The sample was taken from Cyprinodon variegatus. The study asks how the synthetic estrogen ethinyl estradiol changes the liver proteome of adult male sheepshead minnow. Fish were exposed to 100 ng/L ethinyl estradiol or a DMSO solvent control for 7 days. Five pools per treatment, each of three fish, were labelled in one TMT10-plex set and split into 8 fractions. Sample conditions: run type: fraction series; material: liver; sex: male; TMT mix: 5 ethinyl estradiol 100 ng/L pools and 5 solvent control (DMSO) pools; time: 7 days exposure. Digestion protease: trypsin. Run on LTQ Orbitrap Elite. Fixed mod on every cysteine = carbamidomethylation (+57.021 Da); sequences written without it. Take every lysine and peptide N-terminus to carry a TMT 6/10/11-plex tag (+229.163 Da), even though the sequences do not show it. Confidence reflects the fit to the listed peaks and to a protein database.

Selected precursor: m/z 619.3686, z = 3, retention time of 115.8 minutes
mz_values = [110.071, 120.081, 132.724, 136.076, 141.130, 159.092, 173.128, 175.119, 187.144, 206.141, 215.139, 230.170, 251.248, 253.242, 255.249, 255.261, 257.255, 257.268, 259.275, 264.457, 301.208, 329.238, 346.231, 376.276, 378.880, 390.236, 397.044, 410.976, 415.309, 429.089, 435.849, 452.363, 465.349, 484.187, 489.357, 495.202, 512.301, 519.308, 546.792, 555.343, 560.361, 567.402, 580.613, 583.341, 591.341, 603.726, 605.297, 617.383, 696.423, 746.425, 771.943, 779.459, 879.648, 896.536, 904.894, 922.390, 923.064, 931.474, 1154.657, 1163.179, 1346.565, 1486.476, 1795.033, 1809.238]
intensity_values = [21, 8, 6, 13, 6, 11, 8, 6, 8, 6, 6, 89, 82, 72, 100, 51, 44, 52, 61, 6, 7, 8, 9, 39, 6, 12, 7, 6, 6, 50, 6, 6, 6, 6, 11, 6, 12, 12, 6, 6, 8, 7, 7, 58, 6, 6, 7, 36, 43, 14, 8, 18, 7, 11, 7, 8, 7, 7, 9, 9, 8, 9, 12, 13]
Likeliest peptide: AGPGALTVTIEGPSK [99%]
Theoretical neutral mass: 1855.0821 Da
Mass error: +1.0 ppm
Intensity explained: 28%
Bond coverage: 9 of 14
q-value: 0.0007
Protein: Filamin-B-like (A0A3Q2DPS8)
Protein positions: 2197-2211
Observed mass: 1855.084 Da
Ion assignments: whole tag 230.170 | b1 301.208 | y1 376.276 | b4 512.301 | a5 555.343 | y3 560.361 | b5 583.341 | y4 617.383 | b6 696.423 | y5 746.425 | b7-H2O 779.459 | b8 896.536